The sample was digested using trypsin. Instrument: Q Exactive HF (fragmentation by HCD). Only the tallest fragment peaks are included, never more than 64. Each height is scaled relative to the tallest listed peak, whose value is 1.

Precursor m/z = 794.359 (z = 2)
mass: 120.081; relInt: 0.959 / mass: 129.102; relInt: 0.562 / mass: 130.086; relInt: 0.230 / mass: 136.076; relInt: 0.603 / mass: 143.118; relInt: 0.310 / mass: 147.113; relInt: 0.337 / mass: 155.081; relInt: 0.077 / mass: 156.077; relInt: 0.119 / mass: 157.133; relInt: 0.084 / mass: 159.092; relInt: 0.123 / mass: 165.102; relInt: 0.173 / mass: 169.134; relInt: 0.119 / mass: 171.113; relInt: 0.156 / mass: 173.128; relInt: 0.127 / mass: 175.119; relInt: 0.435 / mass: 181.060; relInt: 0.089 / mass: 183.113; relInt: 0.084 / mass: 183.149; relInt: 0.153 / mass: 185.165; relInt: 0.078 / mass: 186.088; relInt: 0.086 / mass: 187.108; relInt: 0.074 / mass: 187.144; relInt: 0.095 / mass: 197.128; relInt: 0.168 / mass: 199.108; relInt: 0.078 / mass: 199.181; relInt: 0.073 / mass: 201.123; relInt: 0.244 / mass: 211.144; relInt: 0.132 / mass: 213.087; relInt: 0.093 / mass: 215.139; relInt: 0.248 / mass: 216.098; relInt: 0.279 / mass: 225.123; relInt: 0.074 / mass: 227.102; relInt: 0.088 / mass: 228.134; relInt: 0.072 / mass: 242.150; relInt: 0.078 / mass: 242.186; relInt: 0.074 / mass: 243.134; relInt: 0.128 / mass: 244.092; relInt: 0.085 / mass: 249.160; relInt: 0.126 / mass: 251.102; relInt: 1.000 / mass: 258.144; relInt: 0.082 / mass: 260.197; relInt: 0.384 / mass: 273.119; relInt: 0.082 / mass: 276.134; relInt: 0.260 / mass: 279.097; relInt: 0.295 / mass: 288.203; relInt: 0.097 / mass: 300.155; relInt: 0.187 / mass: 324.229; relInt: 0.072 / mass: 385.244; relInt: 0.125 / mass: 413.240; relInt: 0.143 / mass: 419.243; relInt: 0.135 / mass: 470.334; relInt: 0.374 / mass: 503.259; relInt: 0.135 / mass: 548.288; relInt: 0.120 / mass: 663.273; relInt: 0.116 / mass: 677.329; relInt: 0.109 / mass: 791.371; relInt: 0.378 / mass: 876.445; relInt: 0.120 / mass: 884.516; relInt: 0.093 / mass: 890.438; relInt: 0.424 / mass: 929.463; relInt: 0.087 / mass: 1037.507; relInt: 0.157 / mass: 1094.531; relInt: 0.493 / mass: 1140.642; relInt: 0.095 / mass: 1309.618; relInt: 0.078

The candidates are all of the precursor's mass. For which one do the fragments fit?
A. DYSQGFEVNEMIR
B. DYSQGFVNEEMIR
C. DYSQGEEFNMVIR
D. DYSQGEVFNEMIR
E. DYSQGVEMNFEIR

B. b and y ion matches: 9 for A, 11 for B, 6 for C, 8 for D and 6 for E.

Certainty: very strong, 99%
Peak annotations: imm F = 120.08, imm Y = 136.08, y1 = 175.12, QG internal = 186.09, SQ internal = 216.10, NE internal = 244.09, a2 = 251.10, SQG internal = 273.12, b2 = 279.10, y2 = 288.20, y3 = 419.24, y4 = 548.29, y5 = 677.33, y6 = 791.37, y7 = 890.44, y8 = 1037.51, y9 = 1094.53, y11 = 1309.62